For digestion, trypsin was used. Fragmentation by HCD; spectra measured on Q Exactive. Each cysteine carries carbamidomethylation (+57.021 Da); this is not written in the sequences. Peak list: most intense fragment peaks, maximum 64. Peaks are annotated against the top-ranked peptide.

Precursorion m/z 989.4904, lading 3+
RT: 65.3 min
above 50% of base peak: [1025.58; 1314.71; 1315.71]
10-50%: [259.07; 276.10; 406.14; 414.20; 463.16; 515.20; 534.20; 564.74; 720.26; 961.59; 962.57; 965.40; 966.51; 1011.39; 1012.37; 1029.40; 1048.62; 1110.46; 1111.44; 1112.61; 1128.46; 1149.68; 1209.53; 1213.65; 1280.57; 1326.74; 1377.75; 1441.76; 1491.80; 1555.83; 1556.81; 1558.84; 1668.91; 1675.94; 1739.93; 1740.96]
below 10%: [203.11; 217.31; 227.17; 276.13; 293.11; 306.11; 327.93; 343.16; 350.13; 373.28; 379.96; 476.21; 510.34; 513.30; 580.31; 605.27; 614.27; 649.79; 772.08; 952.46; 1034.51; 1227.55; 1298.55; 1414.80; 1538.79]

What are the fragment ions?
y3 at 373.28 | y4 at 510.34 | y9 at 1025.58 | y9++ at 513.30 | y10 at 1112.61 | y11 at 1213.65 | y12 at 1326.74 | y13 at 1441.76 | y14 at 1555.83 | y15 at 1668.91 | y16 at 1739.93 | b2 at 276.10 | b9 at 1029.40 | b10 at 1128.46 | b11 at 1227.55 | b12 at 1298.55 | y9-CH4SO at 961.59 | y10-CH4SO at 1048.62 | y14-NH3 at 1538.79 | y16-CH4SO at 1675.94 | b2-NH3 at 259.07 | b3-NH3 at 406.14 | b4-NH3 at 463.16 | b5-NH3 at 534.20 | b7-NH3 at 720.26 | b9-CH4SO at 965.40 | b9-H2O at 1011.39 | b9-NH3 at 1012.37 | b10-H2O at 1110.46 | b10-NH3 at 1111.44 | b11-H2O at 1209.53 | b12-H2O at 1280.57 | int(FGA) at 276.13 | int(YE) at 293.11 | int(IND) at 343.16 | int(EGY) at 350.13 | int(AIND) at 414.20

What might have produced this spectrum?
QM(+15.99)FGAEGYEVVAINDLTSPSM(+15.99)LAHLLK [99%]

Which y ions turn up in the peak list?
y3, y4, y9, y10, y11, y12, y13, y14, y15 and y16.

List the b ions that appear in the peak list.
b2, b9, b10, b11 and b12.

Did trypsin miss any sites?
No, none.